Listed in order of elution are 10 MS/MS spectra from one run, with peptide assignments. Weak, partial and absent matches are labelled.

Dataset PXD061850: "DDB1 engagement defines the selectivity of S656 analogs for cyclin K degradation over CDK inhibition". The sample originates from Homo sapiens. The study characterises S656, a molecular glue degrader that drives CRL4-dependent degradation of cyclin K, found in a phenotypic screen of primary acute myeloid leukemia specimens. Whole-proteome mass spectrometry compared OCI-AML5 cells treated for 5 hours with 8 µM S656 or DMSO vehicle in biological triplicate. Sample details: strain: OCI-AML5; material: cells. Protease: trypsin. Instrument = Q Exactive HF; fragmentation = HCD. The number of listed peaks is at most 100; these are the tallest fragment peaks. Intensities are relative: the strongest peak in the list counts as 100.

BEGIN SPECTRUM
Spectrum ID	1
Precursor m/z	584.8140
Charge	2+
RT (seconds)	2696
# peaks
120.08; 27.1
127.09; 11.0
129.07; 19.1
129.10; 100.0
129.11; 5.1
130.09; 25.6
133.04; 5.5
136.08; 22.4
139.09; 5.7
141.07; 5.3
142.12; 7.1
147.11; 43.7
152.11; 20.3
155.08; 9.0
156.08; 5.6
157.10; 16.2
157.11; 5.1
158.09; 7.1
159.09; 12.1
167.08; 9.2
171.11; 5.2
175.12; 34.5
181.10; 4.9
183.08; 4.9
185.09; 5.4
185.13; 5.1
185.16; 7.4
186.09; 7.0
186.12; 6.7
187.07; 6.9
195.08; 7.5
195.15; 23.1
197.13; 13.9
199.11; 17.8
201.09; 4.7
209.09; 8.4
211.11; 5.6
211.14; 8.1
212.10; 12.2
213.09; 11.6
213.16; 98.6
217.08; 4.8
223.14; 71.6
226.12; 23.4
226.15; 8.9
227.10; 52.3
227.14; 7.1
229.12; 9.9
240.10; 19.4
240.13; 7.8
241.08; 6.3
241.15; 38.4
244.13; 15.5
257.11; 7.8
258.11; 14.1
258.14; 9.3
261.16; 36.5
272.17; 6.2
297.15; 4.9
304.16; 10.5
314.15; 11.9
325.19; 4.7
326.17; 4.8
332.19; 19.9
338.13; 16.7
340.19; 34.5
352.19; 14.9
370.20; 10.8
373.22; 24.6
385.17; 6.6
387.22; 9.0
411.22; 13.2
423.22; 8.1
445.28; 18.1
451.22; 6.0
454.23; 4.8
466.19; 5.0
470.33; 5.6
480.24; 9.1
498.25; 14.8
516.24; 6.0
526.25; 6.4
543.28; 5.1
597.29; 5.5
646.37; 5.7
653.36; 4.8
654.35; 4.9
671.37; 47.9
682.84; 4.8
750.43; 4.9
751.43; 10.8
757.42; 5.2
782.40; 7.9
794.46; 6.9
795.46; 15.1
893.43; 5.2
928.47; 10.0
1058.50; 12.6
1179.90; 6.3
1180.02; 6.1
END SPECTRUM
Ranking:
- [Delta:H(2)C(2)]-LTEQPELANK, probability 85%
Identified fragments: 129.10 y1-H2O, 130.09 y1-NH3, 147.11 y1, 213.16 a2, 223.14 b2-H2O, 241.15 b2, 244.13 y2-NH3, 261.16 y2, 332.19 y3, 340.19 int(PEL), 352.19 b3-H2O, 370.20 b3, 411.22 int(PELA), 445.28 y4, 480.24 b4-H2O, 498.25 b4, 653.36 y6-H2O, 654.35 y6-NH3, 671.37 y6, 782.40 y7-NH3, 928.47 y8

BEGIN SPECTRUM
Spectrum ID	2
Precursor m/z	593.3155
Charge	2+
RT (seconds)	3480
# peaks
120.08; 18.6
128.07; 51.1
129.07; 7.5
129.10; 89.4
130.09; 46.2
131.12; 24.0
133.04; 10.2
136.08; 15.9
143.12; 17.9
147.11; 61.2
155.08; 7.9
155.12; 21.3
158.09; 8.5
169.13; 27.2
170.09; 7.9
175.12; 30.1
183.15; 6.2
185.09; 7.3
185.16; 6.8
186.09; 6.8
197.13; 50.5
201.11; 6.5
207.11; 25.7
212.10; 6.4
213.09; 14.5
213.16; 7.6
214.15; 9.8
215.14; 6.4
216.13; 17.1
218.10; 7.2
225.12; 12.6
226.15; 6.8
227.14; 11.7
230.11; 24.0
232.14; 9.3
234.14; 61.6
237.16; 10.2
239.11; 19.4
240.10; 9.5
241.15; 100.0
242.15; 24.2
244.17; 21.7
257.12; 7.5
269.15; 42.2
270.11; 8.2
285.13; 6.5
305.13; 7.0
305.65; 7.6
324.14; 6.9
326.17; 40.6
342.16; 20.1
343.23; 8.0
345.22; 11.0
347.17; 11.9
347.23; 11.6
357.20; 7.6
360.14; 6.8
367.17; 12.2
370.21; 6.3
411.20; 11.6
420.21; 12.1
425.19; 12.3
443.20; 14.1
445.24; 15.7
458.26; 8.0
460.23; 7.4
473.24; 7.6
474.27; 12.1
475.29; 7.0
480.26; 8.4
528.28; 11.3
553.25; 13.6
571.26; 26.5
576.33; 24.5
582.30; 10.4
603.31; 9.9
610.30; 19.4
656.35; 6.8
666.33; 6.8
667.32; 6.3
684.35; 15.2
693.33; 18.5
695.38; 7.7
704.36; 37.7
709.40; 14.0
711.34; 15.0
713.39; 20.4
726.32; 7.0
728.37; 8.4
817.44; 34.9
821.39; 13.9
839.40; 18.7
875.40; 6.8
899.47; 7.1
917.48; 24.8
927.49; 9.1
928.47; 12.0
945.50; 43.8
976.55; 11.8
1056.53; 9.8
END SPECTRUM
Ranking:
- [Delta:H(2)C(2)]-LEGFHTQISK, probability 90%
Identified fragments: 120.08 imm(F), 129.10 y1-H2O, 130.09 y1-NH3, 147.11 y1, 216.13 y2-H2O, 234.14 y2, 241.15 a2, 269.15 b2, 305.65 b5^2, 326.17 b3, 342.16 int(GFH), 347.17 b6-H2O^2, 347.23 y3, 357.20 y6^2, 367.17 int(HTQ), 411.20 b7-H2O^2, 420.21 b7^2, 443.20 int(GFHT), 445.24 a4, 458.26 y4-NH3, 473.24 b4, 475.29 y4, 480.26 int(HTQI), 576.33 y5, 582.30 a5, 610.30 b5, 693.33 b6-H2O, 695.38 y6-H2O, 711.34 b6, 713.39 y6, 821.39 b7-H2O, 839.40 b7, 899.47 y8-H2O, 917.48 y8

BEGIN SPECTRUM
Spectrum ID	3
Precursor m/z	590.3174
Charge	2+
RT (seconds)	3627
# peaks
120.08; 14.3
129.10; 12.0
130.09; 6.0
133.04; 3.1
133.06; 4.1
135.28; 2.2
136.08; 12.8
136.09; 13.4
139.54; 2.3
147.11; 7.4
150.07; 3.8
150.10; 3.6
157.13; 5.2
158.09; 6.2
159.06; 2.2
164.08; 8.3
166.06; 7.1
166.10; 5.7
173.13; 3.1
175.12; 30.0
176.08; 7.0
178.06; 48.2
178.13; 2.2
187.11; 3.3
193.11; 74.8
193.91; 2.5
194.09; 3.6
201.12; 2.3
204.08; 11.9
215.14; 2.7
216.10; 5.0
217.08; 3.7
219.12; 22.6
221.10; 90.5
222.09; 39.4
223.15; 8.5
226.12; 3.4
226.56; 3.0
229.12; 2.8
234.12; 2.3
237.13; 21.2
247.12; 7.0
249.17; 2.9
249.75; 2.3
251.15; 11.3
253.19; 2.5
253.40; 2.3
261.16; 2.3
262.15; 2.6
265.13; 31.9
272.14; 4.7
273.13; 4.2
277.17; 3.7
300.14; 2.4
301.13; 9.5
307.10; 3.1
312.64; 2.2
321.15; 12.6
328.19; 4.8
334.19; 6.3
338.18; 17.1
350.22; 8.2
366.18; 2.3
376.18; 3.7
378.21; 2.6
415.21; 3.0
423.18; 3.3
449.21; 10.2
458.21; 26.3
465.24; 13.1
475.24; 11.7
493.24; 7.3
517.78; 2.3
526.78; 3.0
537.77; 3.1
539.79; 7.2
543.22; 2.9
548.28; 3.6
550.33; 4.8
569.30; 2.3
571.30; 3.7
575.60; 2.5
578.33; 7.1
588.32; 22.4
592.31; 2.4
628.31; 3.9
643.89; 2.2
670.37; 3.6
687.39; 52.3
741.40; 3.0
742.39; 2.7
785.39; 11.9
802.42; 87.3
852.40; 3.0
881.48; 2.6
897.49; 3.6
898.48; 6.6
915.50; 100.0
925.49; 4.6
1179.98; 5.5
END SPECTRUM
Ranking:
- [Delta:H(2)C(2)]-THIDVIHYR, probability 85%
Identified fragments: 136.08 imm(Y), 158.09 y1-NH3, 175.12 y1, 201.12 int(ID-CO), 223.15 int(HI-CO), 229.12 int(ID), 237.13 a2, 247.12 b2-H2O, 251.15 int(HI), 265.13 b2, 273.13 int(HY-CO), 301.13 int(HY), 321.15 y2-NH3, 328.19 int(IDV), 338.18 y2, 350.22 a3, 366.18 int(HID), 378.21 b3, 458.21 y3-NH3, 465.24 a4, 475.24 y3, 493.24 b4, 517.78 y8-H2O^2, 526.78 y8^2, 571.30 y4-NH3, 588.32 y4, 592.31 b5, 670.37 y5-NH3, 687.39 y5, 785.39 y6-NH3, 802.42 y6, 897.49 y7-H2O, 898.48 y7-NH3, 915.50 y7

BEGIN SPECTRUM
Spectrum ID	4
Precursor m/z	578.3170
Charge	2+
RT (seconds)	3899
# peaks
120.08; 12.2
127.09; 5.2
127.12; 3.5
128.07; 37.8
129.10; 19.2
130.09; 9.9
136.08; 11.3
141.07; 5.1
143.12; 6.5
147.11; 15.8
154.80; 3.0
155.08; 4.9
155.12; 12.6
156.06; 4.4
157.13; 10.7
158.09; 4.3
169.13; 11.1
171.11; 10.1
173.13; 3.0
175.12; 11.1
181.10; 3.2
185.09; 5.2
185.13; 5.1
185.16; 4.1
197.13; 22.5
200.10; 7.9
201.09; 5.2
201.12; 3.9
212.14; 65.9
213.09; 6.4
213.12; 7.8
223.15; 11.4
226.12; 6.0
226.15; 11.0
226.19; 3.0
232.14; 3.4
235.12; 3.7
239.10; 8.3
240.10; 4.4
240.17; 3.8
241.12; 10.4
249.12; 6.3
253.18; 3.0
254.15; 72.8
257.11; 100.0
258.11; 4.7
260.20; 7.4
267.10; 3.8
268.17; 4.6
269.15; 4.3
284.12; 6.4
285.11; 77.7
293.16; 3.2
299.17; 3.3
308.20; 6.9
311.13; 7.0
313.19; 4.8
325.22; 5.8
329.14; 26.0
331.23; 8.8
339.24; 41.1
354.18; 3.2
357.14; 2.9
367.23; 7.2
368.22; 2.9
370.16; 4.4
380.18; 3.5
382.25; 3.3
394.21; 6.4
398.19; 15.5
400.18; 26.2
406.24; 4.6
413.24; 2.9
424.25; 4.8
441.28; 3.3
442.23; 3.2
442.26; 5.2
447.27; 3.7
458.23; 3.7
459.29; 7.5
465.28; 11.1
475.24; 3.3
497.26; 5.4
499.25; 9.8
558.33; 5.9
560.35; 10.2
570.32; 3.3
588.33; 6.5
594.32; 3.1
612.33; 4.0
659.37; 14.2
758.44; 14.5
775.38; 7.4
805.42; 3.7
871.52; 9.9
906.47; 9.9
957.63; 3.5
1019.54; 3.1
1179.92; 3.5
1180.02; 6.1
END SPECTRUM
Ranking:
- [Delta:H(2)C(2)]-EELVAEQAIK, probability 85%
- [Delta:H(2)C(2)]-EELVAEQALK, probability 5%
I/L variants: identical fragment masses.
Identified fragments (best match): 128.07 a1, 129.10 y1-H2O, 130.09 y1-NH3, 147.11 y1, 156.06 b1, 257.11 a2, 260.20 y2, 267.10 b2-H2O, 285.11 b2, 311.13 int(AEQ-H2O), 313.19 int(QAI), 329.14 int(AEQ), 331.23 y3, 380.18 b3-H2O, 398.19 b3, 400.18 int(AEQA), 413.24 int(ELVA), 441.28 y4-H2O, 442.23 int(EQAI), 442.26 y4-NH3, 459.29 y4, 497.26 b4, 570.32 y5-H2O, 588.33 y5, 659.37 y6, 758.44 y7, 871.52 y8

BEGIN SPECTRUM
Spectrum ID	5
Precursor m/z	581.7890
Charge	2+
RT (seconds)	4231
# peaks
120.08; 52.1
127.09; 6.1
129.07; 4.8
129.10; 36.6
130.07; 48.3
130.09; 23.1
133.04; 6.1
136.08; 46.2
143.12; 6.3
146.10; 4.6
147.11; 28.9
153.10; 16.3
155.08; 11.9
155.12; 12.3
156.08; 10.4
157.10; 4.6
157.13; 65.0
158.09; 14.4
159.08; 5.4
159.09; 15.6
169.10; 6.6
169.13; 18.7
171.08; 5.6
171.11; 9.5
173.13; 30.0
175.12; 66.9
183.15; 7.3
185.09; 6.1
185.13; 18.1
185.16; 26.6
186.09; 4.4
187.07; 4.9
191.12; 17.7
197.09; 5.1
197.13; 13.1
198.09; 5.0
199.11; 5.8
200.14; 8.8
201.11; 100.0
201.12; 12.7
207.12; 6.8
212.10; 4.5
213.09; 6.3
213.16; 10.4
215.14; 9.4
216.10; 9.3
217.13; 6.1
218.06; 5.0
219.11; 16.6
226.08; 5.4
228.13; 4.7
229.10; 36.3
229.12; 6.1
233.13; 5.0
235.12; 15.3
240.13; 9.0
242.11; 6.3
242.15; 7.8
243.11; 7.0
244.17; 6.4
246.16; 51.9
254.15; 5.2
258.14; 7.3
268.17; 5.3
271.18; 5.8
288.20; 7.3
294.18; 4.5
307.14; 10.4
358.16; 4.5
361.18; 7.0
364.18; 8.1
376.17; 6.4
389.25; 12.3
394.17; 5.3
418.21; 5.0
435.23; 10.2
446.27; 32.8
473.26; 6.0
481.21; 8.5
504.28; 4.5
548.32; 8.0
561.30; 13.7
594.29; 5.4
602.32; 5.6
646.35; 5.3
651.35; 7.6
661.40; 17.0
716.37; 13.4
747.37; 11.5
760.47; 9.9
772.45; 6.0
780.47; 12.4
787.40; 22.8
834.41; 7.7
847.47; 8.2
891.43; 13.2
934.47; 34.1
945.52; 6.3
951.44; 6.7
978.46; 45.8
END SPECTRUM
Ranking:
- [Delta:H(2)C(2)]-AMFANQLDAR, probability 75%
Identified fragments: 120.08 imm(F), 158.09 y1-NH3, 175.12 y1, 201.11 a2, 229.10 b2, 246.16 y2, 358.16 b3-H2O, 361.18 y3, 376.17 b3, 602.32 y5, 716.37 y6, 787.40 y7, 934.47 y8

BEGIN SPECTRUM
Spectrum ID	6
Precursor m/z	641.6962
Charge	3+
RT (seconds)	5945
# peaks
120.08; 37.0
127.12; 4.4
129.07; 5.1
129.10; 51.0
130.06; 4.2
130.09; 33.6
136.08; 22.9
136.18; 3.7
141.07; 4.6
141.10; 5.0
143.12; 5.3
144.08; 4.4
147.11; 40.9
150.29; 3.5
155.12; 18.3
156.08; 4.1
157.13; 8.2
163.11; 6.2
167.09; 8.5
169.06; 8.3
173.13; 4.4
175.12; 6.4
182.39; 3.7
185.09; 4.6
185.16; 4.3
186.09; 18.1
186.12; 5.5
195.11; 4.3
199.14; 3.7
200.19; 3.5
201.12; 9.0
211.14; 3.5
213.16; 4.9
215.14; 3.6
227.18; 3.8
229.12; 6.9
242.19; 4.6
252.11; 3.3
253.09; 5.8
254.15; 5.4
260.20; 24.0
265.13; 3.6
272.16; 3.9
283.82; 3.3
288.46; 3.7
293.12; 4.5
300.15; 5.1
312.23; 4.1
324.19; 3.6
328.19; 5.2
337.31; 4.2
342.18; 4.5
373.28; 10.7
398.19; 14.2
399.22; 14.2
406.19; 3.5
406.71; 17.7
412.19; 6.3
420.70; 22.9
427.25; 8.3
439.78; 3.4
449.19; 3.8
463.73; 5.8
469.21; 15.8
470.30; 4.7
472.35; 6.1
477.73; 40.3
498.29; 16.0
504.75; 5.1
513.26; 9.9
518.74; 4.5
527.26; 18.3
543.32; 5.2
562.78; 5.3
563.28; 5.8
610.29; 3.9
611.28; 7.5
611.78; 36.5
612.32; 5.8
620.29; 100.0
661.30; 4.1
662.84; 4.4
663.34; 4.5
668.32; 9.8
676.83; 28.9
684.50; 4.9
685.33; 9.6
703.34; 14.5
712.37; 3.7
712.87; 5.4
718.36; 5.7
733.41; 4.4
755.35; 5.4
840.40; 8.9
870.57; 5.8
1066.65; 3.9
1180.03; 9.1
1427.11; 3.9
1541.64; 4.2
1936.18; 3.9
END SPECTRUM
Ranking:
- [Delta:H(2)C(2)]-KGTMTTGHNVADLVVILK, probability 80%
Identified fragments: 127.12 a1, 129.10 y1-H2O, 130.09 y1-NH3, 147.11 y1, 155.12 b1, 185.16 int(LV-CO), 195.11 b2-NH3, 199.14 int(VV), 201.12 int(DL-CO), 213.16 int(LV), 227.18 int(IL), 229.12 int(DL), 242.19 y2-H2O, 252.11 int(HN), 260.20 y2, 300.15 int(ADL), 312.23 int(LVV), 328.19 int(DLV), 373.28 y3, 399.22 int(VADL), 412.19 b8-NH3^2, 420.70 b8^2, 427.25 int(DLVV), 469.21 b9-NH3^2, 472.35 y4, 477.73 b9^2, 518.74 b10-NH3^2, 527.26 b10^2, 562.78 b11^2, 563.28 b11^2 isotope, 611.28 b12-H2O^2, 611.78 b12-NH3^2, 620.29 b12^2, 668.32 b13-NH3^2, 676.83 b13^2, 684.50 y6, 685.33 b7-H2O, 703.34 b7, 840.40 b8, 870.57 y8, 1066.65 y10-NH3

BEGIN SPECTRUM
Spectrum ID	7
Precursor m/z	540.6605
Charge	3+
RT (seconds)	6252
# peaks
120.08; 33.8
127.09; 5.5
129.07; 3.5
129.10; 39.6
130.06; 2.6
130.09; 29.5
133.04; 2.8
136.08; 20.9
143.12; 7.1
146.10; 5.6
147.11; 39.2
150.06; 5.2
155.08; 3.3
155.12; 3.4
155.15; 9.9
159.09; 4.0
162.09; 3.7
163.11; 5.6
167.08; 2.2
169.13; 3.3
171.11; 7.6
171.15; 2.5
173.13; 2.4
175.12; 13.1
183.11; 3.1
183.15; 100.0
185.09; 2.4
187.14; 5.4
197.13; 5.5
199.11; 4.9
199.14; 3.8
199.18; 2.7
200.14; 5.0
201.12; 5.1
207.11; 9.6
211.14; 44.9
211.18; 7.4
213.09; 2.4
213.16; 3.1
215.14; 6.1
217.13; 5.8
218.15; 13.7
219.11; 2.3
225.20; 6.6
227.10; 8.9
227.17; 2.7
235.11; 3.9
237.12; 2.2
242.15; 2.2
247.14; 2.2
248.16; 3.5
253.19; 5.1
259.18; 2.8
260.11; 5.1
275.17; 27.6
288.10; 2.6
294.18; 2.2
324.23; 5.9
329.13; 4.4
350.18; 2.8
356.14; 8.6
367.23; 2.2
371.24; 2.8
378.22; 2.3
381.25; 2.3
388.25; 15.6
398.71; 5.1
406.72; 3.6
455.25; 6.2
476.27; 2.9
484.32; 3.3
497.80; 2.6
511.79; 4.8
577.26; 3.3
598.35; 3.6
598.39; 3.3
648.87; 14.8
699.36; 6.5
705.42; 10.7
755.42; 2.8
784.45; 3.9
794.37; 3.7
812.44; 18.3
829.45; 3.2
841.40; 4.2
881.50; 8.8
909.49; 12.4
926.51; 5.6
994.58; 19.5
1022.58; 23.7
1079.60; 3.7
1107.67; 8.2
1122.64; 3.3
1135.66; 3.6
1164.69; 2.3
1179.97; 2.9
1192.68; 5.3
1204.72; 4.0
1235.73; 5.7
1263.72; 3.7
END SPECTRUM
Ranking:
- [Delta:H(2)C(2)]-LALTLRPC[Carbamidomethyl]APILGAK, probability 85%
Identified fragments: 129.07 int(GA), 129.10 y1-H2O, 130.09 y1-NH3, 133.04 imm(C(cam)), 143.12 int(LG-CO), 147.11 y1, 171.11 int(LG), 183.15 a2, 187.14 int(LT-CO), 197.13 int(LT-H2O), 199.18 int(IL-CO), 200.14 y2-H2O, 201.12 y2-NH3, 211.14 b2, 215.14 int(LT), 218.15 y2, 227.17 int(IL), 242.15 int(LGA), 275.17 y3, 324.23 b3, 329.13 int(PC[Carbamidomethyl]A), 371.24 int(TLR), 381.25 int(PILG), 388.25 y4, 476.27 b8^2, 484.32 int(LTLR), 511.79 b9^2, 598.35 y11^2, 598.39 y6, 648.87 y12^2, 705.42 y13^2, 829.45 y8, 926.51 y9, 994.58 a9, 1022.58 b9

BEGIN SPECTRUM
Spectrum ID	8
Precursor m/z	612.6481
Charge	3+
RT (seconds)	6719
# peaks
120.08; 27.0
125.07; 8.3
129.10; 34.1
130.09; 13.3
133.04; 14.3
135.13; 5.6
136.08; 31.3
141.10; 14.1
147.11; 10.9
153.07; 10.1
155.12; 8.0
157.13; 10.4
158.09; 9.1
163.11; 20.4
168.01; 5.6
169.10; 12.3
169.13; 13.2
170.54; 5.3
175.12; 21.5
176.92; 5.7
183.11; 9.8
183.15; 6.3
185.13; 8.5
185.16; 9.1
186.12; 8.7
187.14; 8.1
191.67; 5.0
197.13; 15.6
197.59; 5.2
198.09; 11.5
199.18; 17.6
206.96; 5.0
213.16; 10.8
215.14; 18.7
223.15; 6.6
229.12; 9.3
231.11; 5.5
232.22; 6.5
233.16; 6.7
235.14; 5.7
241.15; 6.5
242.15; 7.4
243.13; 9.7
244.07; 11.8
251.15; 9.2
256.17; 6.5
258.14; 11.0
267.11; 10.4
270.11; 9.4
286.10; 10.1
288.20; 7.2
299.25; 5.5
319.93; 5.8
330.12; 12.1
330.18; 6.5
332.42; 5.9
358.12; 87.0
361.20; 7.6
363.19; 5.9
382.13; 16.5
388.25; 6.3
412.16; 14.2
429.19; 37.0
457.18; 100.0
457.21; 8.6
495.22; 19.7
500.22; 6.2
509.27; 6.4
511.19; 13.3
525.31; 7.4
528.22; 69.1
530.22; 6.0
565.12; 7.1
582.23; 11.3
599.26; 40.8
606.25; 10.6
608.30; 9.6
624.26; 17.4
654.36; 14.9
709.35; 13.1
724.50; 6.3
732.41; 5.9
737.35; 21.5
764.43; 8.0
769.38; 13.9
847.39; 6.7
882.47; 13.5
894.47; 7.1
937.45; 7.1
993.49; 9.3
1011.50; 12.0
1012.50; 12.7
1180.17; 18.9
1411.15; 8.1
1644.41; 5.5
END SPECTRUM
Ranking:
- [Delta:H(2)C(2)]-C[Carbamidomethyl]GNVAAILELDEHLQK, probability 90%
Identified fragments: 129.10 y1-H2O, 130.09 y1-NH3, 133.04 imm(C(cam)), 147.11 y1, 242.15 int(VAA), 244.07 b2, 256.17 int(AAI), 258.14 y2-NH3, 330.12 a3, 358.12 b3, 382.13 int(DEH), 388.25 y3, 429.19 a4, 457.18 b4, 495.22 int(LDEH), 500.22 a5, 511.19 b5-NH3, 525.31 y4, 528.22 b5, 582.23 b6-NH3, 599.26 b6, 654.36 y5, 769.38 y6, 882.47 y7, 937.45 b9-NH3, 993.49 y8-H2O, 1011.50 y8, 1012.50 y8 isotope

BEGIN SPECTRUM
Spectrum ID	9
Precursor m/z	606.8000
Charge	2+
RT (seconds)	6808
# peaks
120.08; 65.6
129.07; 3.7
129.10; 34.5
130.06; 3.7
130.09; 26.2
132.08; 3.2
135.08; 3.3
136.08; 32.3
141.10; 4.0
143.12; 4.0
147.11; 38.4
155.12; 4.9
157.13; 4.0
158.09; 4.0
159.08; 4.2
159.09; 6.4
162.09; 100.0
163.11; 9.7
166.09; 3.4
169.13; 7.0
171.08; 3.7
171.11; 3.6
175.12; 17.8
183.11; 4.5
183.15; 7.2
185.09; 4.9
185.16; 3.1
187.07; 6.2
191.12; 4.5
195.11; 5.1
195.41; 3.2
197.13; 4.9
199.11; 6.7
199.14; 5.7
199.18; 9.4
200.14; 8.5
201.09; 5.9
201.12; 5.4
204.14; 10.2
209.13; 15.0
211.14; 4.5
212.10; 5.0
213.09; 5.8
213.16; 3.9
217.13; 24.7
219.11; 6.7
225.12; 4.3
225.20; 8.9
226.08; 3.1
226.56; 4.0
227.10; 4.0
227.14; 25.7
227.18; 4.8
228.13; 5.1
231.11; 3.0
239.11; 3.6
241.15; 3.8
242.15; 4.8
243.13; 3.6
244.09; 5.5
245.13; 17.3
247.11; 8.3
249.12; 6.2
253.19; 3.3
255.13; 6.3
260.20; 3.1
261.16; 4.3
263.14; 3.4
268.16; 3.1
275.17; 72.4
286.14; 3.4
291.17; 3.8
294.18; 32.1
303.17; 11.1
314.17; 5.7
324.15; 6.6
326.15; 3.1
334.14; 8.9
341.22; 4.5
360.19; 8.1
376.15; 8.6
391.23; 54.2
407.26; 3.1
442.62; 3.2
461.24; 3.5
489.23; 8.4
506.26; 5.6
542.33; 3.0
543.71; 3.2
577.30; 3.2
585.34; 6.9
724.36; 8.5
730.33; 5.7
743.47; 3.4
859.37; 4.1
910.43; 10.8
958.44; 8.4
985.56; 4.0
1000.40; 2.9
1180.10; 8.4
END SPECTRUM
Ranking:
- [Delta:H(2)C(2)]-LYGEFADPFK, probability 90%
Identified fragments: 120.08 imm(F), 129.10 y1-H2O, 130.09 y1-NH3, 136.08 imm(Y), 147.11 y1, 275.17 a2, 294.18 y2, 303.17 b2, 334.14 int(GEF), 360.19 b3, 391.23 y3, 461.24 a4, 489.23 b4, 506.26 y4, 577.30 y5, 724.36 y6, 910.43 y8

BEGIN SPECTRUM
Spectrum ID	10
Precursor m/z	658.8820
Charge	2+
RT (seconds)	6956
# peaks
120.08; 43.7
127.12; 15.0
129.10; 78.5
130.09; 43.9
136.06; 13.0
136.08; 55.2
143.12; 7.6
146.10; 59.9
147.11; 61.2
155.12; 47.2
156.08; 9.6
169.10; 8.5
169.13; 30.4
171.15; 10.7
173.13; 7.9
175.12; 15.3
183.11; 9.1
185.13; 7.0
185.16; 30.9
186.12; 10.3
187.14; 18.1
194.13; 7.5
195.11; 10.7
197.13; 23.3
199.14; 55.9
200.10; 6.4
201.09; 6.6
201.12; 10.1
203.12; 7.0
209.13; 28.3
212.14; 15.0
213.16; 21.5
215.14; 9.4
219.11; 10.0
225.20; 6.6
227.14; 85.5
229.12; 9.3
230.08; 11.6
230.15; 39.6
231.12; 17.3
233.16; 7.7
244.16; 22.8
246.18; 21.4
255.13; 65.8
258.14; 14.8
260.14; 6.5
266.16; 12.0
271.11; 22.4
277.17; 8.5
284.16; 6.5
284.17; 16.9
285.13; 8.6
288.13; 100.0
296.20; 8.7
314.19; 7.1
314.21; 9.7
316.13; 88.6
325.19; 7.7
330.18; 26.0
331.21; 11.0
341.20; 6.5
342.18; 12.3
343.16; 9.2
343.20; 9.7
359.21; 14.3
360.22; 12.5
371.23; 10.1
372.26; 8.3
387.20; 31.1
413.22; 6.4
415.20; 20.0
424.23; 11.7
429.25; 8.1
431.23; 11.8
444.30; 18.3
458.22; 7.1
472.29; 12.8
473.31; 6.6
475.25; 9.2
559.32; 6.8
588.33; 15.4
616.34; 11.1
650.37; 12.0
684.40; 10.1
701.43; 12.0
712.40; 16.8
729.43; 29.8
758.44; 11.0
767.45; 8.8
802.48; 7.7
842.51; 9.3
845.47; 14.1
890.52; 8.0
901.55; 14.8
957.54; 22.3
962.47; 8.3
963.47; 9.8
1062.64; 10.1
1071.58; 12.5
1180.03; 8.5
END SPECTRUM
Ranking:
- [Delta:H(2)C(2)]-KGFLSGLLDNVK, probability 80%
Identified fragments: 120.08 imm(F), 127.12 a1, 129.10 y1-H2O, 130.09 y1-NH3, 147.11 y1, 155.12 b1, 194.13 b2-H2O, 195.11 b2-NH3, 212.14 b2, 246.18 y2, 258.14 int(LSG), 331.21 a3, 341.20 b3-H2O, 342.18 b3-NH3, 343.16 int(LDN), 343.20 y3-NH3, 359.21 b3, 360.22 y3, 371.23 int(LSGL), 444.30 a4, 458.22 y4-NH3, 472.29 b4, 475.25 y4, 559.32 b5, 588.33 y5, 616.34 b6, 650.37 precursor-NH3^2, 701.43 a7, 712.40 b7-NH3, 729.43 b7, 758.44 y7, 842.51 b8, 845.47 y8, 957.54 b9, 1071.58 b10